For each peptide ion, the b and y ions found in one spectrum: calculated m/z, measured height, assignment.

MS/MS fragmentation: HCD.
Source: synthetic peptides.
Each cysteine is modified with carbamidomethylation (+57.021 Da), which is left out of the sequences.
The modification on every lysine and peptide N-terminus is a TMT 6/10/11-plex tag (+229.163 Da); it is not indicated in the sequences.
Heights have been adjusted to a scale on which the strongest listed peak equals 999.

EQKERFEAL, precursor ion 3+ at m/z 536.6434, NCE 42
132.1019 648 y1
203.1390 378 y2
359.2128 540 b1
422.7683 918 b3²⁺
487.2896 999 b4²⁺
561.3295 81 y7²⁺
625.3588 486 y8²⁺
635.3511 540 y5
703.3956 162 b7²⁺
764.3937 108 y6

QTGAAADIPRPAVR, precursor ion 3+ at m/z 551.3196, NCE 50
175.1190 999 y1
221.6423 40 y4²⁺
274.1874 60 y2
299.6928 20 y5²⁺
345.2245 50 y3
348.2192 170 y6²⁺
358.2288 430 b1
404.7612 210 y7²⁺
442.2773 769 y4
459.2765 160 b2
462.2747 10 y8²⁺
516.2979 490 b3
587.3350 689 b4
658.3721 340 b5
695.4311 40 y6
729.4092 80 b6
808.5152 50 y7
844.4362 290 b7
957.5203 10 b8
994.5792 20 y9
1294.7227 10 y13

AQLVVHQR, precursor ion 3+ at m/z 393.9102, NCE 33
175.1190 280 y1
220.6219 290 y3²⁺
270.1561 110 y4²⁺
301.2073 130 b1
303.1775 210 y2
319.6903 20 y5²⁺
429.2659 999 b2
440.2365 619 y3
539.3049 789 y4
542.3500 859 b3
638.3733 170 y5
641.4184 290 b4
740.4868 50 b5
751.4573 20 y6

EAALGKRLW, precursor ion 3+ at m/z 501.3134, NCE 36
205.0972 357 y1
318.1812 143 y2
359.2128 440 b1
430.2499 725 b2
444.7845 202 y5²⁺
474.2823 83 y3
514.8289 630 b6²⁺
536.8451 166 y7²⁺
572.3636 999 y8²⁺
592.8794 155 b7²⁺
614.3711 357 b4
649.4214 71 b8²⁺
671.3926 119 b5
888.5617 119 y5
1001.6458 83 y6
1072.6829 48 y7
1143.7200 59 y8

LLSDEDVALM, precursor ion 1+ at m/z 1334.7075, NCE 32
343.2543 180 b1
456.3383 150 b2
543.3704 60 b3
658.3973 260 b4
787.4399 120 b5
902.4669 999 b6
1001.5353 430 b7
1072.5724 599 b8
1185.6565 210 b9

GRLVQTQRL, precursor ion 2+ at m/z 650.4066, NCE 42
132.1019 161 y1
288.2030 375 y2
392.2556 285 b5²⁺
416.2616 339 y3
442.7794 303 b6²⁺
443.2928 553 b2
506.8087 535 b7²⁺
507.3144 303 y8²⁺
517.3093 178 y4
584.8593 999 b8²⁺
645.3679 178 y5
744.4363 589 y6
783.5038 178 b5
857.5203 446 y7
884.5515 303 b6
1012.6101 731 b7

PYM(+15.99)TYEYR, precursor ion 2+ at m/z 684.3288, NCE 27
175.1190 170 y1
338.1823 999 y2
490.2863 50 b2
637.3217 40 b3
731.3359 30 y5
738.3694 30 b4
901.4327 40 b5
1030.4753 410 b6
1193.5386 50 b7

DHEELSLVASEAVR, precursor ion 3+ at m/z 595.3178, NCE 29
175.1190 64 y1
241.6317 32 b2²⁺
274.1874 16 y2
306.1530 177 b3²⁺
345.2245 64 y3
366.2060 32 y7²⁺
370.6743 951 b4²⁺
427.2163 693 b5²⁺
470.7323 999 b6²⁺
474.2671 97 y4
482.2561 129 b2
527.2744 210 b7²⁺
561.2991 435 y5
576.8085 113 b8²⁺
611.2986 64 b3
612.3271 48 b9²⁺
632.3362 886 y6
731.4046 564 y7
740.3412 129 b4
844.4887 145 y8
853.4253 48 b5
931.5208 210 y9
940.4573 64 b6
1044.6047 48 y10
1053.5414 48 b7

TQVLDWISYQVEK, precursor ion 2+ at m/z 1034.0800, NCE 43
331.2179 420 b1
376.2757 440 y1
459.2765 839 b2
505.3183 260 y2
558.3448 440 b3
604.3867 170 y3
671.4290 200 b4
732.4453 90 y4
786.4559 999 b5
895.5087 60 y5
972.5352 180 b6
982.5406 140 y6
1085.6193 80 b7
1095.6248 40 y7
1172.6512 30 b8
1281.7041 30 y8
1396.7310 10 y9
1463.7732 10 b10